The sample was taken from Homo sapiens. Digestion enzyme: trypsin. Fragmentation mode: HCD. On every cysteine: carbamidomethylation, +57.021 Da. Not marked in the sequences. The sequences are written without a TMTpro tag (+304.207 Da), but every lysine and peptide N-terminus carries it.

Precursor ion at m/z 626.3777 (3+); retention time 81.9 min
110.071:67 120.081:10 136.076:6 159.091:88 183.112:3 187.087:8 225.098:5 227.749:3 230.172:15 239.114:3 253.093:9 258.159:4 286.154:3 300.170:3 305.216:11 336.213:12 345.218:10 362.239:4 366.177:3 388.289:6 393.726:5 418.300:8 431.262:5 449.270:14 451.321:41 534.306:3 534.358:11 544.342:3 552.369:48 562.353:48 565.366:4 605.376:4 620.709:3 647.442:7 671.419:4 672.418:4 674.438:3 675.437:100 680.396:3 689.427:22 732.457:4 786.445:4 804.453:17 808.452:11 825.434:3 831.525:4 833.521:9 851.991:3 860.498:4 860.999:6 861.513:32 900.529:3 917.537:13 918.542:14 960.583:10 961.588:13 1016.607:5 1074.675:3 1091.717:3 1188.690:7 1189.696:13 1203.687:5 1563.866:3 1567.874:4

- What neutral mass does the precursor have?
  That works out to 1876.111 Da: (m/z − 1.00728) × 3.

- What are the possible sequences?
  #1 GSLLWVLDHTK (confidence 0.99)

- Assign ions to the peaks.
  451.32 y1, 552.37 y2, 689.43 y3, 345.22 y3²⁺, 804.45 y4, 917.54 y5, 1016.61 y6, 362.24 b1, 449.27 b2, 562.35 b3, 675.44 b4, 861.51 b5, 960.58 b6, 1188.69 b8, 671.42 y3-H2O, 336.21 y3-H2O²⁺, 786.45 y4-H2O, 393.73 y4-H2O²⁺, 431.26 b2-H2O, 544.34 b3-H2O, 534.36 a3, 647.44 a4, 833.52 a5, 225.10 int. DH-CO, 239.11 int. HT, 253.09 int. DH, 258.16 int. WV-CO, 286.15 int. WV, 300.17 int. LW, 366.18 int. LDH, 110.07 immonium H, 159.09 immonium W, 305.22 tag ion, 918.54 y5+i

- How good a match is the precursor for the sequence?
  m/z calculated: 626.3762. Resulting error: +2.4 ppm.

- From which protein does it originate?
  DNA mismatch repair protein Msh3 (MSH3, P20585), residues 558 to 568.

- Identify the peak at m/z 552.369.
  That's y2 at m/z 552.369, in other words the last 2 residues (TK), charge 1+.